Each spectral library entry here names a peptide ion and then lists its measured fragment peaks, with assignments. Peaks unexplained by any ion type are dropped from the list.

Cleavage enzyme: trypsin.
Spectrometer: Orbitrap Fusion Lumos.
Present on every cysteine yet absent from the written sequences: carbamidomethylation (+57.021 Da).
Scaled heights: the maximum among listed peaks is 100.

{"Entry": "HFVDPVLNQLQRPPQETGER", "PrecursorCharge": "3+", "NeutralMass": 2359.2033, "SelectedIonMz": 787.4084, "peakList": [[1861.984, 100, "y(16)"], [2076.080, 34, "y(18)"], [2223.147, 20, "y(19)"], [285.134, 18, "b(2)"], [1977.013, 17, "y(17)"], [257.139, 16, "a(2)"], [110.071, 15, "imm H"], [913.436, 9, "y(8)"], [366.192, 7, "b(3)-18"], [499.230, 7, "b(4)"], [1844.960, 5, "y(16)-17"], [175.119, 3, "y(1)"], [462.231, 3, "y(4)"], [1959.997, 2, "y(17)-17"], [384.203, 2, "b(3)"], [169.134, 2, "int(PV-28)"], [833.444, 1, "y(14)^2"], [197.128, 1, "int(PV)"], [1764.936, 1, "y(15)"], [776.895, 1, "y(13)^2"]]}
Assignment confidence: 0.99

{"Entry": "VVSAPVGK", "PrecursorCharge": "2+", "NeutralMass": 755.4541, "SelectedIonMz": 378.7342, "peakList": [[400.254, 100, "y(4)"], [171.149, 89, "a(2)"], [558.322, 53, "y(6)"], [204.134, 43, "y(2)"], [169.133, 21, "int(PV-28)"], [256.128, 16, "int(SAP)"], [199.144, 15, "b(2)"], [657.391, 14, "y(7)"], [197.128, 12, "int(PV)"], [471.290, 11, "y(5)"], [129.102, 10, "y(1)-18"], [303.201, 9, "y(3)"], [186.123, 8, "y(2)-18"], [254.149, 8, "int(PVG)"], [382.242, 7, "y(4)-18"], [355.197, 5, "int(VSAP)"], [141.102, 3, "int(AP-28)"], [147.112, 3, "y(1)"], [268.165, 3, "b(3)-18"], [169.097, 3, "int(AP)"], [187.107, 2, "y(2)-17"], [130.086, 2, "y(1)-17"], [639.380, 2, "y(7)-18"], [159.076, 2, "int(SA)"], [131.082, 1, "int(SA-28)"], [200.630, 1, "y(4)^2"], [238.118, 1, "int(SAP-18)"]]}
Assignment confidence: 0.99